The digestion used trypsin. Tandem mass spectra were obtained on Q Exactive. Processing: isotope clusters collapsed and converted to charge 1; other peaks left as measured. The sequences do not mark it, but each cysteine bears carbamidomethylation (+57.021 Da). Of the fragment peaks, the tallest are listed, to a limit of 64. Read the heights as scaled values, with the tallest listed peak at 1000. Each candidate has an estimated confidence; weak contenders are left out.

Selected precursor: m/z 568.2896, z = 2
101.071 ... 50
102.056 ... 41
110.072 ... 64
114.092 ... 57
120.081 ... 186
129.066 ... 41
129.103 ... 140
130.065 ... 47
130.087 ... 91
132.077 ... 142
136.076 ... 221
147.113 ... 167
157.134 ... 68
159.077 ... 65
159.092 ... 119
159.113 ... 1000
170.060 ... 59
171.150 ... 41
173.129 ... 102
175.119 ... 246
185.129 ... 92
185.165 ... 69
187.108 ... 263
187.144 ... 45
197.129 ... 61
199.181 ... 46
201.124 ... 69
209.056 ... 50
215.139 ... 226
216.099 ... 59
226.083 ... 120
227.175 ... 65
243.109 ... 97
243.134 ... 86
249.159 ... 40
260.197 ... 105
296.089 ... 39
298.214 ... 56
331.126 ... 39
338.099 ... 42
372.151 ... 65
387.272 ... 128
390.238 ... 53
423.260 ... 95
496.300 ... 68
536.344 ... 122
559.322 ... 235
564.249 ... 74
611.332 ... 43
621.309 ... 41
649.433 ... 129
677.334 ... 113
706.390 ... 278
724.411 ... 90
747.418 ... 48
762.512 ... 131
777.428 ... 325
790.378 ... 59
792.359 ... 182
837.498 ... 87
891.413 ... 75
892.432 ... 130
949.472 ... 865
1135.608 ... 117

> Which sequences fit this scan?
SVGDAFGDLVR (99%)

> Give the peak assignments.
175.12 (y1) | 387.27 (y3) | 559.32 (y5) | 706.39 (y6) | 777.43 (y7) | 949.47 (y9) | 187.11 (b2) | 159.11 (a2) | 120.08 (imm. F)

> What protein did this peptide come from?
Leucine-rich repeat protein (LRRP) (TB927.1.4180, Q4GYG0), residues 318 to 328.

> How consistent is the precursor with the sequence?
The calculated m/z is 568.2907, so the error is -2.0 ppm.